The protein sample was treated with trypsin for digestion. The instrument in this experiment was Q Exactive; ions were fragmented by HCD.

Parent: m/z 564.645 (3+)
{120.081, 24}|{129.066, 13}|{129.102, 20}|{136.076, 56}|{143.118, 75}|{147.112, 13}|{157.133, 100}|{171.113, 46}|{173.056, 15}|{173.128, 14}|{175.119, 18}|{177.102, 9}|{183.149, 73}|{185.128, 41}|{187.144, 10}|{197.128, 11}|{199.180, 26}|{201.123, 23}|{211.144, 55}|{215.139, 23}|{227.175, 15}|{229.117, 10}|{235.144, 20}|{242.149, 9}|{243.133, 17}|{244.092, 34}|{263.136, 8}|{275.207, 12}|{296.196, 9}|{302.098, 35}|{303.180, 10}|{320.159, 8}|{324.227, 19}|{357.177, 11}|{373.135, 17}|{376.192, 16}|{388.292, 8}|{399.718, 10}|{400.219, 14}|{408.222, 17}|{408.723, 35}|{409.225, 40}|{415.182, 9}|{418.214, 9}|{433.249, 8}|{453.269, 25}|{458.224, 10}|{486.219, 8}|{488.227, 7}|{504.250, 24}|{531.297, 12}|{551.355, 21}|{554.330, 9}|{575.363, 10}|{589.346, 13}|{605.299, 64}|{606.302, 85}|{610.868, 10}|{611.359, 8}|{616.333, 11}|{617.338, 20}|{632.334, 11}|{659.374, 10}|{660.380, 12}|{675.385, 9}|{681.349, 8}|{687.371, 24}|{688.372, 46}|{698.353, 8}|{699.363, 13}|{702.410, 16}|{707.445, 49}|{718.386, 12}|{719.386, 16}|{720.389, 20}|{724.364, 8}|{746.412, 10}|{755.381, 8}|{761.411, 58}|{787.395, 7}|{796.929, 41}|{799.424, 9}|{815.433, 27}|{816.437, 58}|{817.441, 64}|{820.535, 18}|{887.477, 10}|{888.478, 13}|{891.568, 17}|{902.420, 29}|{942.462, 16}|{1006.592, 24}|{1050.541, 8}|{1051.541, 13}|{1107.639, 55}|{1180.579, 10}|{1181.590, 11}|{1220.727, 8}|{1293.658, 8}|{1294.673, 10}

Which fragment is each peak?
{"129.10": "y1-H2O+", "136.08": "Y immonium", "143.12": "a2+", "147.11": "y1+", "171.11": "b2+", "242.15": "internal AIG", "244.09": "internal AGD", "275.21": "y2+", "302.10": "internal GDE", "320.16": "internal GVY", "357.18": "internal DAIG", "373.14": "internal AGDE", "388.29": "y3+", "415.18": "internal GDEI", "551.36": "y4+", "610.87": "y11++", "675.39": "y12++", "707.45": "y6+", "761.41": "y14++", "796.93": "y15++", "820.54": "y7+", "891.57": "y8+", "1006.59": "y9+", "1107.64": "y10+", "1220.73": "y11+"}

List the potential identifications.
VAGDEITDAIGVYLKK - confident

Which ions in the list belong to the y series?
y1, y2, y3, y4, y6, y7, y8, y9, y10, y11, y12, y14 and y15.

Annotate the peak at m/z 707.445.
That's y6+ at m/z 707.445, in other words the last 6 residues (GVYLKK), charge 1+.